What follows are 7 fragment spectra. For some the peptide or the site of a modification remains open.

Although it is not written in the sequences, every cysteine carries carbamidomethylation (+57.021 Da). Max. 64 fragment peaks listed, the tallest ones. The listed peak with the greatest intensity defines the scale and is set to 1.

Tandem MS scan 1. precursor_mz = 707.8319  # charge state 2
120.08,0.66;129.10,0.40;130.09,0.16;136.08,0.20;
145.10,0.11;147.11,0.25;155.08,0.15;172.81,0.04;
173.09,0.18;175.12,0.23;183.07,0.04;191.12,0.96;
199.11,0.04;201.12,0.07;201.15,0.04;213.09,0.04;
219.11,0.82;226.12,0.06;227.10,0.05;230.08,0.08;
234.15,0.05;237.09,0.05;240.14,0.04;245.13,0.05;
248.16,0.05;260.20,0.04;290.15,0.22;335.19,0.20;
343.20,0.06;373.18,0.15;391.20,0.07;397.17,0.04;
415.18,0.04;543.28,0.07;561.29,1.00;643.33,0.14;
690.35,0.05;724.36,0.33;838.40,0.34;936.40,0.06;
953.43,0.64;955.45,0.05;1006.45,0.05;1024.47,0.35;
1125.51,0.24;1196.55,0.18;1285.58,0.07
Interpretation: AFATAN[+0.9840]NYPESTK
Confidence in the match: 0.98
Other possibilities: none in contention
Formula: C62H91N15O23
Precursor error: +5.7 ppm
Explained peaks: F immonium (120.08) | y1-H2O (129.10) | y1-NH3 (130.09) | Y immonium (136.08) | internal-AT-CO (145.10) | y1 (147.11) | internal-AT-H2O (155.08) | internal-AT (173.09) | a2 (191.12) | internal-PE-CO (199.11) | b2 (219.11) | internal-PE (227.10) | internal-N[+0.9840]N (230.08) | y2 (248.16) | b3 (290.15) | y3 (335.19) | b4-H2O (373.18) | b4 (391.20) | internal-PEST (415.18) | y5-H2O (543.28) | y5 (561.29) | y6 (724.36) | y7 (838.40) | y8-NH3 (936.40) | y8 (953.43) | y9-H2O (1006.45) | y9 (1024.47) | y10 (1125.51) | y11 (1196.55)

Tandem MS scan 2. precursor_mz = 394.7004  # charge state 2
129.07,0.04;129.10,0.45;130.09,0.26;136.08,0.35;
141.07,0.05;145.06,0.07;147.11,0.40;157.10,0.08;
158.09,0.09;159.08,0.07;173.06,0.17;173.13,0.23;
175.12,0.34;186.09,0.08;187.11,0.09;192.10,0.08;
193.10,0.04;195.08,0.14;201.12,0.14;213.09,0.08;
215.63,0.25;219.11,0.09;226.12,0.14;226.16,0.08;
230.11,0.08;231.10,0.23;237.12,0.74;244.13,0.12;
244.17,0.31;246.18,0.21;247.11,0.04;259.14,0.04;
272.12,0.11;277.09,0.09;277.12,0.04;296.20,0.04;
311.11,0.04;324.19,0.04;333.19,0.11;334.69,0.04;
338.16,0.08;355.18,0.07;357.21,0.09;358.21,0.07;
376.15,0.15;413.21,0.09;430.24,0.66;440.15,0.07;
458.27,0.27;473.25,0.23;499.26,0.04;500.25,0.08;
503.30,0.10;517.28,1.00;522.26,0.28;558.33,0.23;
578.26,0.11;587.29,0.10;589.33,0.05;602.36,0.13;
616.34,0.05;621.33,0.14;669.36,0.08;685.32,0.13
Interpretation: N[+0.9840]GVSPGTR
Confidence in the match: 0.98
Other possibilities: none in contention
Formula: C31H53N11O13
Precursor error: +4.8 ppm
Explained peaks: a2 (145.06) | y1-NH3 (158.09) | b2 (173.06) | y1 (175.12) | y4++ (215.63) | a3 (244.13) | y5++ (259.14) | b3 (272.12) | y3 (333.19) | y4-NH3 (413.21) | y4 (430.24) | y5-H2O (499.26) | y5-NH3 (500.25) | y5 (517.28) | y6 (616.34)

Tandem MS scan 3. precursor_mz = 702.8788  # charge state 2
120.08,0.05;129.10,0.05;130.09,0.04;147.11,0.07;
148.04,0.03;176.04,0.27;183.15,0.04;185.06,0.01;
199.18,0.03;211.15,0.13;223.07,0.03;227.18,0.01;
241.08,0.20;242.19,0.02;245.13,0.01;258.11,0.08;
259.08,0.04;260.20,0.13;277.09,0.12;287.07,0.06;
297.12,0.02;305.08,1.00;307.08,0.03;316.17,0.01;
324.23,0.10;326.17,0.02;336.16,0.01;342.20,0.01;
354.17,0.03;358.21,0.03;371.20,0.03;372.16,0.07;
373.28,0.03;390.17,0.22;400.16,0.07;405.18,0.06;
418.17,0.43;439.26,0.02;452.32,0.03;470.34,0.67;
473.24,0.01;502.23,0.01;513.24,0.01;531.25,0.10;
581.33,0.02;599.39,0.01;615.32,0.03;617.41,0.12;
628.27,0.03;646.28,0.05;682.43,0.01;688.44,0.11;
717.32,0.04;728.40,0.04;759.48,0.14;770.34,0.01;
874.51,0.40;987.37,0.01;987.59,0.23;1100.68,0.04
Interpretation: [+27.9949]-M[+15.9949]ELIDAAFPLLK
Confidence in the match: 0.85
Other possibilities: none in contention
Formula: C65H105N13O19S
Precursor error: +4.3 ppm
Explained peaks: F immonium (120.08) | y1-H2O (129.10) | y1-NH3 (130.09) | y1 (147.11) | a1 (148.04) | b1 (176.04) | internal-PL-CO (183.15) | internal-LI-CO (199.18) | internal-PL (211.15) | internal-LI (227.18) | b2-CH4SO (241.08) | y2-H2O (242.19) | internal-FP (245.13) | internal-DAA (258.11) | y2 (260.20) | a2 (277.09) | b2-H2O (287.07) | b2 (305.08) | internal-AFP (316.17) | internal-PLL (324.23) | internal-LID (342.20) | b3-CH4SO (354.17) | internal-FPL (358.21) | internal-IDAA (371.20) | y3 (373.28) | a3 (390.17) | b3-H2O (400.16) | internal-DAAF (405.18) | b3 (418.17) | y4-H2O (452.32) | y4 (470.34) | b4-H2O (513.24) | b4 (531.25) | y5 (617.41) | b5-H2O (628.27) | b5 (646.28) | y6 (688.44) | b6 (717.32) | y7 (759.48) | b7-H2O (770.34) | y8 (874.51) | y9 (987.59) | y10 (1100.68)

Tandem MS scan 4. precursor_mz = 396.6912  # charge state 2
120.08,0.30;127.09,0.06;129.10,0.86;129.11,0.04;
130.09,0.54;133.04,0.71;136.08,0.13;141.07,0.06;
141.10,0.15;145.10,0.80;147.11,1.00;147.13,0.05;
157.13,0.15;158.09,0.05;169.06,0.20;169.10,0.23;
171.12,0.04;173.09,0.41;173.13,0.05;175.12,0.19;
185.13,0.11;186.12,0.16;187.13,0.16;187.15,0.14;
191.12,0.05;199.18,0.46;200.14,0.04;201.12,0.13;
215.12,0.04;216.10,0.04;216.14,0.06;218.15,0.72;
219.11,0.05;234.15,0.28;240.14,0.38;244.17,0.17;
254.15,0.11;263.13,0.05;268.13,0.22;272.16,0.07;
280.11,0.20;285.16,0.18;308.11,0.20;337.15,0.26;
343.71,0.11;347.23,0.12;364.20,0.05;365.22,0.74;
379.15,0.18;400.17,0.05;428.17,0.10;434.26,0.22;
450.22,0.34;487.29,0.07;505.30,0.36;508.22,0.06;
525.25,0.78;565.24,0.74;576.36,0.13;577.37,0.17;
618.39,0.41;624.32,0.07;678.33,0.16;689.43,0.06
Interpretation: [-18.0106]-EGVCFAK
Confidence in the match: 0.75
Other possibilities: none in contention
Explained peaks: F immonium (120.08) | y1-H2O (129.10) | y1-NH3 (130.09) | C(cam) immonium (133.04) | a2 (141.07) | y1 (147.11) | b2 (169.06) | y2-H2O (200.14) | y2-NH3 (201.12) | y2 (218.15) | a3 (240.14) | y4++ (263.13) | b3 (268.13) | y3 (365.22) | internal-CFA (379.15) | a4 (400.17) | b4 (428.17) | y4-NH3 (508.22) | y4 (525.25) | y5 (624.32)

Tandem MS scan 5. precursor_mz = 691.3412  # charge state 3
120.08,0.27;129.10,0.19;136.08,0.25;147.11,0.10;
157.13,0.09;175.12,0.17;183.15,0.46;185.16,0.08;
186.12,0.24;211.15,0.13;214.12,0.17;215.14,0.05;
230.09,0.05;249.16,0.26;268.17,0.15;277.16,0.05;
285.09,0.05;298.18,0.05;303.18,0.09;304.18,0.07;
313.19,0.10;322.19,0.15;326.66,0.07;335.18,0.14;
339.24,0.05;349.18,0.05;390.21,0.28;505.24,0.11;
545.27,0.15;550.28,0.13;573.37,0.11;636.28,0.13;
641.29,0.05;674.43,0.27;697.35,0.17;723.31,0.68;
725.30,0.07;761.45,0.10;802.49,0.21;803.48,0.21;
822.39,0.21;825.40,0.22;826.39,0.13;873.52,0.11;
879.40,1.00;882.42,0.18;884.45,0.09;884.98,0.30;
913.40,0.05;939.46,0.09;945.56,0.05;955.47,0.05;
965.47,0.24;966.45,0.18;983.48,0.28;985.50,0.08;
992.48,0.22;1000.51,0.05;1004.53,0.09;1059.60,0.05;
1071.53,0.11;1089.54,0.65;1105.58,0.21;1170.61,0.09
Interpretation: AIHGGNFQGTPIGVSMDNTR
Confidence in the match: 0.90
Other possibilities: none in contention
Formula: C87H138N28O29S
Precursor error: +5.4 ppm
Explained peaks: F immonium (120.08) | a2 (157.13) | y1 (175.12) | internal-PI-CO (183.15) | internal-PI (211.15) | internal-PIG (268.17) | b3-H2O (304.18) | b3 (322.19) | b7++ (349.18) | y3 (390.21) | y4 (505.24) | y10++ (545.27) | b6 (550.28) | y5 (636.28) | b7 (697.35) | y6 (723.31) | y7 (822.39) | b8 (825.40) | y8 (879.40) | b9 (882.42) | a10 (955.47) | b10-H2O (965.47) | b10-NH3 (966.45) | b10 (983.48) | y9 (992.48) | y10-H2O (1071.53) | y10 (1089.54)

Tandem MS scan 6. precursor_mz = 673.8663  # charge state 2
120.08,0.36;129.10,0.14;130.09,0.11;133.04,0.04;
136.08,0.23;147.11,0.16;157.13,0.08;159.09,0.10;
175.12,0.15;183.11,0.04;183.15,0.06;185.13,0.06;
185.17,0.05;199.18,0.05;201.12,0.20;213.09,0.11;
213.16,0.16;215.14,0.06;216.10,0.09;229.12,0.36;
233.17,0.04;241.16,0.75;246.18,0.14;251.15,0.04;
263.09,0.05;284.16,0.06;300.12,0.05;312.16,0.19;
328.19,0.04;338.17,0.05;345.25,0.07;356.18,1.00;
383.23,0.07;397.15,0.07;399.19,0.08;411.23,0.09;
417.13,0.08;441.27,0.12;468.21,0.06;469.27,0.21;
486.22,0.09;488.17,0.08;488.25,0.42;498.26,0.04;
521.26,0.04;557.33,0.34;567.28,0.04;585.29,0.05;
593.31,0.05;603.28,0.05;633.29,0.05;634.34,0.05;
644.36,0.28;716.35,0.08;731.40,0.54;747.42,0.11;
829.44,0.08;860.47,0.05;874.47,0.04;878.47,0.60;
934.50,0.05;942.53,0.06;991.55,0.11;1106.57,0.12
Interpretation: [+27.9949]-VIDLFSSPDVVK
Confidence in the match: 0.80
Other possibilities: none in contention
Explained peaks: F immonium (120.08) | y1-H2O (129.10) | y1-NH3 (130.09) | y1 (147.11) | internal-ID-CO (201.12) | internal-PD (213.09) | a2 (213.16) | internal-ID (229.12) | b2 (241.16) | y2 (246.18) | internal-SPD (300.12) | internal-PDV (312.16) | a3 (328.19) | b3-H2O (338.17) | y3 (345.25) | b3 (356.18) | internal-SPDV (399.19) | internal-PDVV (411.23) | a4 (441.27) | b4 (469.27) | y5 (557.33) | y6 (644.36) | y7 (731.40) | y8-H2O (860.47) | y8 (878.47) | y9 (991.55) | y10 (1106.57)

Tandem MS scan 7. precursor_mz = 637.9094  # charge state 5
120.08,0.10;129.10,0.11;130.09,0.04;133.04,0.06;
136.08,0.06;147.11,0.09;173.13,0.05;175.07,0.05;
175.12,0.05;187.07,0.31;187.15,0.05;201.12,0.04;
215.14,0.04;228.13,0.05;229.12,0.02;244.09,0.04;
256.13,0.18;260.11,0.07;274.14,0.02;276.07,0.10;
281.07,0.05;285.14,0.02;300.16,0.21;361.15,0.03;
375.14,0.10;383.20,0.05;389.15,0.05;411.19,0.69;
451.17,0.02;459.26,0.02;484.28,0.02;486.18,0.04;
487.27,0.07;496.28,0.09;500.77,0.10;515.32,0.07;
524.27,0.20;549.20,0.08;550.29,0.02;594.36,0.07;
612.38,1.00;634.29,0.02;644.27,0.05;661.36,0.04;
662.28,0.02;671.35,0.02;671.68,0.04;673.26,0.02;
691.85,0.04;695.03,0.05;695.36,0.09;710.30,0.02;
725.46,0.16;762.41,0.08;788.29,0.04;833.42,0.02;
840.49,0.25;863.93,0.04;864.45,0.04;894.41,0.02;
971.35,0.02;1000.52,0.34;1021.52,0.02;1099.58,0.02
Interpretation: HFDGSEDNSLAATLSEKPSQTHM[+15.9949]VVPSQR at M+1
Confidence in the match: 0.90
Other possibilities: none in contention
Formula: C133H210N40O49S
Species: Arabidopsis thaliana
Explained peaks: F immonium (120.08) | y1 (175.12) | b2 (285.14) | b9-H2O++ (486.18) | y4 (487.27) | y18+++ (671.35) | b6 (673.26) | y12++ (691.85) | y19+++ (695.03) | y19+++ isotope (695.36) | b7 (788.29) | y15++ (863.93) | b9-H2O (971.35)

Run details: The sample under study is from Arabidopsis thaliana. Proteins were subjected to digestion with trypsin. These spectra were measured on Q Exactive.